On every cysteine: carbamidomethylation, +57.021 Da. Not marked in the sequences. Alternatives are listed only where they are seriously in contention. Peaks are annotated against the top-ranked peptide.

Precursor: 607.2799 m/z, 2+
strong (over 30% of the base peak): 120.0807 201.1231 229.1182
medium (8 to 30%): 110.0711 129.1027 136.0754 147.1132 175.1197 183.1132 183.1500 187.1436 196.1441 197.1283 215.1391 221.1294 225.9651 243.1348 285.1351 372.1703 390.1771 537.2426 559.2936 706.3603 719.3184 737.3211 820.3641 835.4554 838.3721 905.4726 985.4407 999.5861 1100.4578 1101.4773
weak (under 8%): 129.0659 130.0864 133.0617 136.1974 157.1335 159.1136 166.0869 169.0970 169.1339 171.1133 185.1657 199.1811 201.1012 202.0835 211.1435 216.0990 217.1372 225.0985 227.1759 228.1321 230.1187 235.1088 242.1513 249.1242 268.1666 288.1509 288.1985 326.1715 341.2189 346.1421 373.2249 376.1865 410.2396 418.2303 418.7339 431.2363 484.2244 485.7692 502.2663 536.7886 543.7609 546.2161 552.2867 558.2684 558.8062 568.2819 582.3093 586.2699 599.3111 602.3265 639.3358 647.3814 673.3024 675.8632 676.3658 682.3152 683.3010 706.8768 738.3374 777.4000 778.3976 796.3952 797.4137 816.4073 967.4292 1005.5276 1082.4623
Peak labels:
y1 +F: 166.0869
y3 +HS: 390.1771
y4 +F: 537.2426
y6 +EA: 737.3211
y7 +T: 838.3721
y8 +F: 985.4407
y9 +D: 1100.4578
b2 +ID: 229.1182
b3 +F: 376.1865
y2-18: 235.1088
y3-18: 372.1703
y6-18: 719.3184
y7-18: 820.3641
y8-18: 967.4292
y9-18: 1082.4623
a2: 201.1231
FT-28 internal: 221.1294
HS internal: 225.0985
FT internal: 249.1242
FH internal: 285.1351
imm H: 110.0711
imm F: 120.0807
Putative peptide: IDFTEAFHSF
How sure: 99%
Alternatives: none found
Modifications: none
Molecular formula: C58H76N12O17
Precursor error: +0.1 ppm
Cleavages seen: 7 of 9
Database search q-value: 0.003
Neutral mass: 1212.545 Da

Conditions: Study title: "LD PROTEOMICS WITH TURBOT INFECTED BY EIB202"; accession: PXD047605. The sample comes from Scophthalmus maximus. Conditions of this sample: material: liver lipid droplets; time: 48 hours post-injection; treatment: PBS injection (control). Protein digestion was performed with trypsin. Measured on Q Exactive HF (HCD).